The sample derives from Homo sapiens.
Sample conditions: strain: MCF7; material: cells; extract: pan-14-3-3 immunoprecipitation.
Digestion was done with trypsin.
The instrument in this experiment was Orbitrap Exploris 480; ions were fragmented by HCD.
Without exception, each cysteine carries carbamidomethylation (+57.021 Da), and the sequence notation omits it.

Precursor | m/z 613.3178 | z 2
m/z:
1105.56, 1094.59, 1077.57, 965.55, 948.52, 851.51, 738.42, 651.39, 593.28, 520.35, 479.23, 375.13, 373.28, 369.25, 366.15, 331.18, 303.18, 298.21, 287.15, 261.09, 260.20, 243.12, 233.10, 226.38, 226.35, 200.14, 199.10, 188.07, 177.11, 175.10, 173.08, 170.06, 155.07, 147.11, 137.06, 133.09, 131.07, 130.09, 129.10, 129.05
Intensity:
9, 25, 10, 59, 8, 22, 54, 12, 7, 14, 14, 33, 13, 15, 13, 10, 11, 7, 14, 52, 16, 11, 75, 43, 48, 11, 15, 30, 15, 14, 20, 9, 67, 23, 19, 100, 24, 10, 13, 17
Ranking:
#1 MENLSMFLIK (99%)
Calculated mass: 1224.6247 Da
Precursor error: -2.9 ppm
Cleavages seen: 9 of 9
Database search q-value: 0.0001
Protein: Protein TANC2 (TANC2, Q9HCD6)
Organism: Homo sapiens
Order taken from the database: none
Peak labels: y(1)-H2O (129.10); y(1)-NH3 (130.09); y(1) (147.11); a(2) (233.10); y(2) (260.20); b(2) (261.09); internal SMF (366.15); y(3) (373.28); b(3) (375.13); internal LSMF (479.23); y(4) (520.35); y(5) (651.39); y(6) (738.42); y(7) (851.51); y(8)-NH3 (948.52); y(8) (965.55); y(9)-NH3 (1077.57); y(9) (1094.59)